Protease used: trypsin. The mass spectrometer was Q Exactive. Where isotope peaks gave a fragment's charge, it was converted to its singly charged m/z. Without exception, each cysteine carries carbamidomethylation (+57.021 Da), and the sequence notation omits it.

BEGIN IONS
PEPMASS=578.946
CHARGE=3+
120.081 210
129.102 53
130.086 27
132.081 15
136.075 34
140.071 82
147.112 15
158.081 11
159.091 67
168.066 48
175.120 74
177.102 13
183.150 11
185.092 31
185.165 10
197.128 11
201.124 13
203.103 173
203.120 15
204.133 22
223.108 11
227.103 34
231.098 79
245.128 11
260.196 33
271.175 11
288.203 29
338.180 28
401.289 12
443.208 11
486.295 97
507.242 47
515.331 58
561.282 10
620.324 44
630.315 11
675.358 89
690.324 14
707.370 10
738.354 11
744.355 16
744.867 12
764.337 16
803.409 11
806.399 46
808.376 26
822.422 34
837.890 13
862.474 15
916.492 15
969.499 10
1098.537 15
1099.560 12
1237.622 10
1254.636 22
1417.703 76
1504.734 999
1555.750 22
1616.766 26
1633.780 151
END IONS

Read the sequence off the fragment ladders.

The precursor appears at m/z 578.946 with charge 3+; its neutral mass is 1733.816 Da.

In the y series, reading runs from the C-terminus and begins at water plus a proton (19.018):
y1 175.120: +156.102 = R
y2 288.203: +113.083 = L/I
y3 401.289: +113.086 = L/I
y4 515.331: +114.042 = N
y5 675.358: +160.027 = C(+57.02)
y6 822.422: +147.064 = F
y7 969.499: +147.077 = F
y8 1098.537: +129.038 = E
y9 1254.636: +156.099 = R
y10 1417.703: +163.067 = Y
y11 1504.734: +87.031 = S
y12 1633.780: +129.046 = E
Final y -> MH+: 101.04 = T

We match the spectrum to TESYREFFCNLLR, calculated mass 1733.820 Da. Telling L from I takes more than these masses.

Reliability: very high, 99%
Marked peaks: 120.081 [F immonium], 136.075 [Y immonium], 175.120 [y(1)], 203.103 [a(2)], 231.098 [b(2)], 271.175 [y(2)-17], 288.203 [y(2)], 338.180 [y(5)^2], 401.289 [y(3)], 515.331 [y(4)], 675.358 [y(5)], 744.355 [y(11)-17^2], 822.422 [y(6)], 969.499 [y(7)], 1098.537 [y(8)], 1237.622 [y(9)-17], 1254.636 [y(9)], 1417.703 [y(10)], 1504.734 [y(11)], 1616.766 [y(12)-17], 1633.780 [y(12)]